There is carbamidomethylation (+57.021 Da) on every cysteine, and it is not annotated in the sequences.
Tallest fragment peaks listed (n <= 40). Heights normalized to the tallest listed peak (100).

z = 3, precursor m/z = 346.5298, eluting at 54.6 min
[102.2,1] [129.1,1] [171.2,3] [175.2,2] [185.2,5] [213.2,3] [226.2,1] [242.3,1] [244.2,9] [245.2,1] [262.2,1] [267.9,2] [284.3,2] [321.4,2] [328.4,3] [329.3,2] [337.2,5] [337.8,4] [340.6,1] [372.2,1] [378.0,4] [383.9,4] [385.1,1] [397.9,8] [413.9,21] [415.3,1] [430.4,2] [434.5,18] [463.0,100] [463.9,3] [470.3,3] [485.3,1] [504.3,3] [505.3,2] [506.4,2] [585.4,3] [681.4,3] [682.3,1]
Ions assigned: y_8^2 at 463.0, y_7^2 at 434.5, y_2 at 244.2, b_7^2 at 397.9, y_6^2 at 378.0, y_4 at 504.3, b_2 at 171.2, y_5^2 at 321.4, b_5^2 at 267.9
Candidate: LGLIHMEPK
How sure: 90%
Mods: none
Elemental formula: C47H80N12O12S
Precursor error: -6.1 ppm
Explained intensity: 64%
Cleavages seen: 6 of 8
Order taken from the database: M6-E7, P8-K9

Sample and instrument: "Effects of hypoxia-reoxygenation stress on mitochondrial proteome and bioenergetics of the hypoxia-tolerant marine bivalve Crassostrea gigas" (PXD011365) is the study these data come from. The sample analysed here came from Magallana gigas. Conditions of this sample: material: gill mitochondria; extract: phosphoprotein-enriched mitochondrial proteins. Proteolysis: trypsin. Fragmentation: CID. Fragment masses are of low resolution, good to about 0.5 m/z.